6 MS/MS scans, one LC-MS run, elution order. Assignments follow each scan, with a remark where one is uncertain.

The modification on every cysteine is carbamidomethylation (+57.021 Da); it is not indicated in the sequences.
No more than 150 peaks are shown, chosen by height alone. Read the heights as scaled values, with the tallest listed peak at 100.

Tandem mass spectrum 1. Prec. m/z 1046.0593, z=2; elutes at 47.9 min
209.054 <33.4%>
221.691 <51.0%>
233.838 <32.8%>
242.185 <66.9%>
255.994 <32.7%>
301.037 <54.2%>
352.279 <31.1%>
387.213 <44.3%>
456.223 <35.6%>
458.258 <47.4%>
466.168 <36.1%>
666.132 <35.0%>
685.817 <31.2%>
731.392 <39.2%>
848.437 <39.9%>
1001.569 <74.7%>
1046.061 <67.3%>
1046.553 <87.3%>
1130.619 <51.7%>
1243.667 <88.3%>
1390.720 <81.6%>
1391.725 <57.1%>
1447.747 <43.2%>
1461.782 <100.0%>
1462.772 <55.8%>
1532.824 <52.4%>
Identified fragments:
1461.782 → y13
1243.667 → y11
1390.720 → y12
1001.569 → y9
1046.061 → precursor^2
242.185 → b2
1391.725 → y12+i
1532.824 → y14
458.258 → b4
848.437 → b8
731.392 → y13^2
Top candidate: LKTDTAAFNQGNLAETLRK
Match probability: 90%
Protein match: Uncharacterized protein (NITMOv2_3174, A0A0K2GF39); Residues the ladder does not order: L1-K2, T3-D4, N9-Q10, G11-K19

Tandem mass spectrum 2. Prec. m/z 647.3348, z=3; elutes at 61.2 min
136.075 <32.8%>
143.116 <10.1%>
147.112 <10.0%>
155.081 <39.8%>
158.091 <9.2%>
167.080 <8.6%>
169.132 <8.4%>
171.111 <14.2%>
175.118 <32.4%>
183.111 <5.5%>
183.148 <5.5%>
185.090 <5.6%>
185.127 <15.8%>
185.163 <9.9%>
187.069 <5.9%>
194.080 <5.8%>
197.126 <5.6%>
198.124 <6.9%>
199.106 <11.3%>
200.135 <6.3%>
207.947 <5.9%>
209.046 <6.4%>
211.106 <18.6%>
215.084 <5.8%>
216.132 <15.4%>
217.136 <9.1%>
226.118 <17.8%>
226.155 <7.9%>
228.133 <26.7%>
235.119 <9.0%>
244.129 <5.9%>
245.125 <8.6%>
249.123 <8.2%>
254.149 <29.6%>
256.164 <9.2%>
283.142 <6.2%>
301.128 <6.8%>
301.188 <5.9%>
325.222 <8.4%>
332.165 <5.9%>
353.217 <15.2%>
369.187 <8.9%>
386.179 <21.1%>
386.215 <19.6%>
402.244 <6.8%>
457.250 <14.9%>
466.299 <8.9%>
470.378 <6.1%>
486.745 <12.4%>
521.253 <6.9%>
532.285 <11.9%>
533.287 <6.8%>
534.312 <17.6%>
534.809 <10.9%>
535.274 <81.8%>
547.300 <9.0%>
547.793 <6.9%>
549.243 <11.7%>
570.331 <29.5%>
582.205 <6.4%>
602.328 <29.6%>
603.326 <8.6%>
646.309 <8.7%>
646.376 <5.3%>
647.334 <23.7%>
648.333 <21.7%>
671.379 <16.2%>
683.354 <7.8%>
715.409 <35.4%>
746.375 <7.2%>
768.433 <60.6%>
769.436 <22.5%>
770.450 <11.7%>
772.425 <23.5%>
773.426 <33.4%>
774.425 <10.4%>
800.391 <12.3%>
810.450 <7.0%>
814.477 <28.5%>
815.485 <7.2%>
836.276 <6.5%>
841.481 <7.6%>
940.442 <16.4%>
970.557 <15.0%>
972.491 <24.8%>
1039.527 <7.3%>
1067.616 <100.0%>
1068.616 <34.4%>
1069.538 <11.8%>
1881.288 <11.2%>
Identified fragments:
768.433 → y8
136.075 → imm Y
175.118 → y1
570.331 → y6
647.334 → precursor^3
769.436 → y8+i
386.179 → b3
386.215 → y4
226.118 → internal-APG
671.379 → y7
457.250 → y5
549.243 → b4
158.091 → y1-NH3
369.187 → y4-NH3
249.123 → b2
Top candidate: TFHYPQPSLTPTLAPGGR
Match probability: 99%
Protein match: L-lysine 2,3-aminomutase (kamA, A0A0K2GHN2); Residues the ladder does not order: T1-F2, P5-T10, P15-G17
Likely co-fragmented peptide: VQPGVVLAELNR, 2+, precursor 647.87. Ions: b2 228.133, y3 402.244, y6 715.409, y7 814.477, y10 1067.616

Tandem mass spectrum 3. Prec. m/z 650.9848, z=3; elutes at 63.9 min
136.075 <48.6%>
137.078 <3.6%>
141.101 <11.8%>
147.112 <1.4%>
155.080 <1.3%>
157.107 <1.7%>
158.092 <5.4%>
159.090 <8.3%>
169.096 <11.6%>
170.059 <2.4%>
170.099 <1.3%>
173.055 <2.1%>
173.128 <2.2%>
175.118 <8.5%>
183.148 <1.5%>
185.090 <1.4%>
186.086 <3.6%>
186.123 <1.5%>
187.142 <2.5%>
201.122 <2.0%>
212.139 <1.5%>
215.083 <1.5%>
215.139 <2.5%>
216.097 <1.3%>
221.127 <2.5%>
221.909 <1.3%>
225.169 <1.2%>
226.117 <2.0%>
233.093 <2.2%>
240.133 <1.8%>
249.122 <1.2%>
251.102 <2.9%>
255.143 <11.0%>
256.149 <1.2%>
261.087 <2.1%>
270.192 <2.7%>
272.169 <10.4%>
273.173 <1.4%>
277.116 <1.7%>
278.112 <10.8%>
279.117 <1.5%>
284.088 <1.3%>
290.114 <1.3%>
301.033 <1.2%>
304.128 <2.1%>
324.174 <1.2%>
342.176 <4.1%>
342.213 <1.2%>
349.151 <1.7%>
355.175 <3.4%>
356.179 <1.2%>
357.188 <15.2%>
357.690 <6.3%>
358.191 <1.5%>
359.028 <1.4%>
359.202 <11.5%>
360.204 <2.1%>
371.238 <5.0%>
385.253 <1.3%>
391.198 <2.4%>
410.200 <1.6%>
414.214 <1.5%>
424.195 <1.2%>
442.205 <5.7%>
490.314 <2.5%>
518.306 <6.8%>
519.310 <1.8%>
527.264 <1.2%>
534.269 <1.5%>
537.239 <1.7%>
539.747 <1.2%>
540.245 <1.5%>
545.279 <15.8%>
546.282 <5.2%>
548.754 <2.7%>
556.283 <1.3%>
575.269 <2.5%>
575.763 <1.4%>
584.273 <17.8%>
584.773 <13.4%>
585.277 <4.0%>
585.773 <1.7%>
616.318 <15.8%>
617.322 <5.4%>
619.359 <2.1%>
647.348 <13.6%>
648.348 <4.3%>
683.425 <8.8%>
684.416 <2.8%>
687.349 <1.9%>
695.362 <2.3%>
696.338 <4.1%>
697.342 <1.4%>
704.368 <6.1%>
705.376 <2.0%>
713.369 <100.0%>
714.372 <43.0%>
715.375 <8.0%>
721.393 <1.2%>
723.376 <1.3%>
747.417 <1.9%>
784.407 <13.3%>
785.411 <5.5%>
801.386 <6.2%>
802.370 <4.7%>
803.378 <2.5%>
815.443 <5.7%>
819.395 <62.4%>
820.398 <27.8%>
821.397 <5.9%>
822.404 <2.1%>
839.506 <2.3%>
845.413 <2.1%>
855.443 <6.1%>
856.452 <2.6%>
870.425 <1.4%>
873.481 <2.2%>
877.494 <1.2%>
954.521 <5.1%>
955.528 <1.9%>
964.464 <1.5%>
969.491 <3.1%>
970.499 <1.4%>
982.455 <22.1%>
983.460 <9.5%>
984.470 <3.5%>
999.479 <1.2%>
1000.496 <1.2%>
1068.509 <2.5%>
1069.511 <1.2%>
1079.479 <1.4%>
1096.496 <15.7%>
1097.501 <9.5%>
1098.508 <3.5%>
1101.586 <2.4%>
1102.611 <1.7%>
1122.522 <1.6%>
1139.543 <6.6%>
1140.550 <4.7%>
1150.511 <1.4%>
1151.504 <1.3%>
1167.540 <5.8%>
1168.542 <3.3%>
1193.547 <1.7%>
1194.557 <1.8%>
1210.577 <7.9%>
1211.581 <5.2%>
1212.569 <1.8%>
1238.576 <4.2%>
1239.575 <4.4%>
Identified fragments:
713.369 → y6
819.395 → b7
136.075 → imm Y
714.372 → y6+i
820.398 → b7+i
982.455 → b8
584.273 → b10^2
616.318 → y5
545.279 → y4
1096.496 → b9
357.188 → y6^2
647.348 → b5
584.773 → b10^2+i
784.407 → y7
141.101 → internal-AP-CO
169.096 → internal-AP
359.202 → y3
255.143 → y2-NH3
278.112 → internal-YN
272.169 → y2
1097.501 → b9+i
983.460 → b8+i
175.118 → y1
159.090 → imm W
715.375 → y6+2i
1210.577 → a11
518.306 → b4
1139.543 → a10
357.690 → y6^2+i
801.386 → b7-H2O
704.368 → b6
855.443 → y8
821.397 → b7+2i
1167.540 → b10
442.205 → internal-PAWS
785.411 → y7+i
158.092 → y1-NH3
617.322 → y5+i
1211.581 → a11+i
546.282 → y4+i
371.238 → b3
802.370 → b7-NH3
1140.550 → a10+i
1239.575 → b11+i
648.348 → b5+i
1238.576 → b11
342.176 → y3-NH3
696.338 → y6-NH3
585.277 → b10^2+2i
186.086 → internal-NA
137.078 → imm Y+i
1098.508 → b9+2i
984.470 → b8+2i
355.175 → internal-PAW
1168.542 → b10+i
969.491 → y9
548.754 → b9^2
270.192 → b2
856.452 → y8+i
490.314 → a4
575.269 → b10-H2O^2
221.127 → internal-TF-CO
215.139 → internal-LT
187.142 → internal-LT-CO
803.378 → b7-NH3+i
1068.509 → a9
695.362 → y6-H2O
822.404 → b7+3i
173.055 → internal-GD
360.204 → y3+i
705.376 → b6+i
687.349 → b6-NH3
519.310 → b4+i
240.133 → internal-AAP
277.116 → internal-FE
157.107 → y1-H2O
349.151 → internal-YNA
410.200 → b7^2
186.123 → b3^2
279.117 → internal-YN+i
540.245 → b9-NH3^2
358.191 → y6^2+2i
575.763 → b10-NH3^2
185.090 → internal-SP
273.173 → y2+i
697.342 → y6-NH3+i
970.499 → y9+i
1150.511 → b10-NH3
1079.479 → b9-NH3
170.099 → internal-AP+i
256.149 → y2-NH3+i
539.747 → b9-H2O^2
249.122 → internal-TF
1069.511 → a9+i
527.264 → y4-H2O
356.179 → internal-PAW+i
Top candidate: RLTFEGDYNAAPAWSPR
Match probability: 99%
Protein match: Protein TolB (tolB, A0A0K2GGW8); Residues the ladder does not order: R1-L2

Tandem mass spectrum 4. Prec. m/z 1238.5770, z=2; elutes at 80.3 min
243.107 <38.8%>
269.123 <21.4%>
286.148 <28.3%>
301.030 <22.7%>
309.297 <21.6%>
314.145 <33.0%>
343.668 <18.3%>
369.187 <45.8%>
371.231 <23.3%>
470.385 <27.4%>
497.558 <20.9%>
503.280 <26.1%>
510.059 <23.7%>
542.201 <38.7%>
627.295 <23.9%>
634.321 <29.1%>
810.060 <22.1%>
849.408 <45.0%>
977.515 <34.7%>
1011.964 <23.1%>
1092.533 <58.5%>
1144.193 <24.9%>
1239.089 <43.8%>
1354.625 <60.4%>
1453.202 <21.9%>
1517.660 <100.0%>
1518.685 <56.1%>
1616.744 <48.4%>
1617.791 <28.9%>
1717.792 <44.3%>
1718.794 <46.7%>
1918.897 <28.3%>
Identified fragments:
1354.625 → y11
1092.533 → y9
1616.744 → y13
1718.794 → y14+i
849.408 → y7
1717.792 → y14
243.107 → b4
542.201 → b7-NH3
977.515 → y8
314.145 → b5
634.321 → y5
286.148 → a5
503.280 → y4
371.231 → y3-NH3
Top candidate: AGGGAMNSLTVYFDDKTNMDQLK
Match probability: 90%
Protein match: Uncharacterized protein (NITMOv2_1768, A0A0K2GB67); Residues the ladder does not order: A1-G4, M6-L9, V11-Y12, F13-D14, T17-N18, D20-K23

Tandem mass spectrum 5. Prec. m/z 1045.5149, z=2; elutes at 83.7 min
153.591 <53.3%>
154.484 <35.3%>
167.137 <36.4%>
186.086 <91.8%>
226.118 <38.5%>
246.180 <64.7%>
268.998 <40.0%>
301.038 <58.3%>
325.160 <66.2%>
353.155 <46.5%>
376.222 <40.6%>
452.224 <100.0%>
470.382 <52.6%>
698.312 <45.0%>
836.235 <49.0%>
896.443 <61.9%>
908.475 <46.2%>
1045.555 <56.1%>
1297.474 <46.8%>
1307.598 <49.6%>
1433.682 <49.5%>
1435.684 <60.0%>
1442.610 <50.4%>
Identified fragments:
452.224 → b5
325.160 → a4
353.155 → b4
908.475 → b9
376.222 → y4
Top candidate: GASHVETLINLTSMMEASAK
Match probability: 60%
Alternative assignments: none of these (confidence 40%)

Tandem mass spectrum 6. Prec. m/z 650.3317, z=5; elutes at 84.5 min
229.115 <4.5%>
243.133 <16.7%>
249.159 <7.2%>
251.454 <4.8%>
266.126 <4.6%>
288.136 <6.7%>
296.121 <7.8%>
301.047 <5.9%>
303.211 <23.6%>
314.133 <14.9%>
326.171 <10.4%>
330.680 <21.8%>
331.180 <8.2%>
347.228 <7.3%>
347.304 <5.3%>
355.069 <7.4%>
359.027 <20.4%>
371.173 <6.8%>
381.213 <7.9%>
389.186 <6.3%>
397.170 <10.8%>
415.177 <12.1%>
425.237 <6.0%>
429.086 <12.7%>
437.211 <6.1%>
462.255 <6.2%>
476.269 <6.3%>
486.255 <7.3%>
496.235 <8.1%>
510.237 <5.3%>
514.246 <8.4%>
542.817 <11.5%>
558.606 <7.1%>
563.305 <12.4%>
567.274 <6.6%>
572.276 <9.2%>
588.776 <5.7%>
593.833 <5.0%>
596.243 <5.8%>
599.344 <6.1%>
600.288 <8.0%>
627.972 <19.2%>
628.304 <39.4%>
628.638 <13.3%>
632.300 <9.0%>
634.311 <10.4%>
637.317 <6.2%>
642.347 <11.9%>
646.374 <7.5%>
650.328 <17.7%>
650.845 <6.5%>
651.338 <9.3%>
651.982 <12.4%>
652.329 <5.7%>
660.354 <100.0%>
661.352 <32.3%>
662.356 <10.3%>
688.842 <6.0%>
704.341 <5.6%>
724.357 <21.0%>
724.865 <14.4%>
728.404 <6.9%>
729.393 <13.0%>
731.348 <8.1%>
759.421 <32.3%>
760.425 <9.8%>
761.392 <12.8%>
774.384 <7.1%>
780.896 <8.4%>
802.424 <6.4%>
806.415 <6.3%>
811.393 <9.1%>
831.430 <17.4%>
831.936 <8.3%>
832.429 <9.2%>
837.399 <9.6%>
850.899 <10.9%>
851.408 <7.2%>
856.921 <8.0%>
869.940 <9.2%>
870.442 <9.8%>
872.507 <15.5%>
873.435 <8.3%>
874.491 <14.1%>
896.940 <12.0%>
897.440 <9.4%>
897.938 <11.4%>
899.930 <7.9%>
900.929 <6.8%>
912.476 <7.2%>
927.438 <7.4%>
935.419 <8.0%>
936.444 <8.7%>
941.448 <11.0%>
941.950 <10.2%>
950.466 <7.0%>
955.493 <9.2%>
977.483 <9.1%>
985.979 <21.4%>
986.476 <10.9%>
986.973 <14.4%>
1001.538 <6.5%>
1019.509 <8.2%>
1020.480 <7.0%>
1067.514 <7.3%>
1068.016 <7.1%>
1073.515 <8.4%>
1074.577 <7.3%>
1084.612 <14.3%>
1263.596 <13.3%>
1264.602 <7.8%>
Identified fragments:
660.354 → y6
661.352 → y6+i
759.421 → y7
330.680 → y6^2
985.979 → b19^2
650.328 → precursor^5
872.507 → y8
314.133 → internal-PTD
986.973 → b19^2+2i
563.305 → y5
642.347 → y6-H2O
941.448 → b18-H2O^2
986.476 → b19^2+i
326.171 → internal-PDI
662.356 → y6+2i
941.950 → b18-H2O^2+i
760.425 → y7+i
977.483 → b19-NH3^2
514.246 → internal-PTDTV
331.180 → y6^2+i
600.288 → b17^3
899.930 → b17^2
296.121 → internal-PTD-H2O
347.228 → y3
1067.514 → b20^2
1068.016 → b20^2+i
950.466 → b18^2
567.274 → b16^3
1001.538 → y9
462.255 → y4
425.237 → internal-PDIV
Top candidate: AHPWHGVSMGDKAPDIVTAYIEIVPTDTVK
Match probability: 90%
Protein match: inorganic diphosphatase (ppa, A0A0K2GBL8); Residues the ladder does not order: A1-I16, T28-K30

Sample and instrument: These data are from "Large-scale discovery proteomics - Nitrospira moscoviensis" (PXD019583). Species of origin: Nitrospira moscoviensis. The proteins were cleaved with trypsin. MS used: Q Exactive.